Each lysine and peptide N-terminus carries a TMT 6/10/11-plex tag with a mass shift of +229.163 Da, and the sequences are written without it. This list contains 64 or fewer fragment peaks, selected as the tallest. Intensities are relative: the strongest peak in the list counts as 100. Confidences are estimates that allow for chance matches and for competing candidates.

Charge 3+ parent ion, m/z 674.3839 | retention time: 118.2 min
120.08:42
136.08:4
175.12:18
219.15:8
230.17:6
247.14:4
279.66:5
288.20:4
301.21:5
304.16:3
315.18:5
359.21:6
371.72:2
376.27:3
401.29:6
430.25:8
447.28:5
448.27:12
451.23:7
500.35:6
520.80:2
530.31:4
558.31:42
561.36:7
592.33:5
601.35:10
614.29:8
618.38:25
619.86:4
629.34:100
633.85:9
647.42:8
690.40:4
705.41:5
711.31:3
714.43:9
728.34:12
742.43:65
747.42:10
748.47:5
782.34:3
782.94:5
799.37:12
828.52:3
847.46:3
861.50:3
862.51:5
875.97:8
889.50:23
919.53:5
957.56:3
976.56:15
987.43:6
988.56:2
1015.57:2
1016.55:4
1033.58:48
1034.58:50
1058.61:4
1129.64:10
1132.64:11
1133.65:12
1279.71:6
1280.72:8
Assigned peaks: 120.08 is imm(F) | 175.12 is y1 | 219.15 is internal FV-CO | 230.17 is intact tag | 247.14 is internal FV | 288.20 is y2 | 359.21 is b1 | 401.29 is y3 | 430.25 is b2 | 500.35 is y4 | 530.31 is a3 | 558.31 is b3 | 601.35 is a4 | 629.34 is b4 | 647.42 is y5 | 714.43 is a5 | 742.43 is b5 | 748.47 is y6 | 861.50 is a6 | 862.51 is y7 | 889.50 is b6 | 919.53 is y8 | 976.56 is y9 | 988.56 is b7 | 1015.57 is y10-H2O | 1016.55 is y10-NH3 | 1033.58 is y10 | 1034.58 is y10 13C | 1132.64 is y11 | 1133.65 is y11 13C | 1279.71 is y12 | 1280.72 is y12 13C
Plausible peptides:
1. EAQAIFVGGGNTFVLLR [99%]
Precursor error: -0.5 ppm
Matched intensity: 73%
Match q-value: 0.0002
Protein match: Probable alpha-aspartyl dipeptidase (CG2200, Q9VYH3)
Taxon: Drosophila melanogaster
Order taken from the database: none

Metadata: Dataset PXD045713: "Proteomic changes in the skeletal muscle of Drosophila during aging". Organism(s): Drosophila melanogaster. Thoraces (50 per sample) homogenised in 8 M urea, LysC/trypsin digestion, TMT 10-plex labelling, pooled, basic pH reverse-phase fractionation, acidic pH C18 nanoLC-MS/MS on Orbitrap Fusion, data-dependent HCD. The sample: run type: fraction series; strain: w1118; material: thorax (skeletal muscle), male; mixed conditions: age 1 week and 8 weeks; fraction: 1. Digestion was done with trypsin. Fragment spectra were generated by HCD and measured on Orbitrap Fusion.